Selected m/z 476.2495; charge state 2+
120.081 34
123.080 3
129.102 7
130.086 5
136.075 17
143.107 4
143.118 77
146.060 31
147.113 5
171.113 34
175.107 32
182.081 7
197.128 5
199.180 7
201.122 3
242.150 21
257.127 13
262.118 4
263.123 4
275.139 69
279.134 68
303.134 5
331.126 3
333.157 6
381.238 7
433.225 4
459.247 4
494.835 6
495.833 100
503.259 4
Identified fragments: 182.081: y1, 279.134: y2, 171.113: b2, 242.150: b3, 143.118: a2, 262.118: int. FN, 333.157: int. FNA, 120.081: F immonium, 136.075: Y immonium
Match: GIAVFNAPY
ID confidence: fairly high, 95%
PTMs: none; Error: -1.8 ppm; Intensity explained: 46%; Cleavages seen: 4 of 8; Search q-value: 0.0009; Measured neutral mass: 950.484 Da

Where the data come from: Peptides were generated by digestion with trypsin. Recorded with HCD fragmentation (instrument: Q Exactive Plus).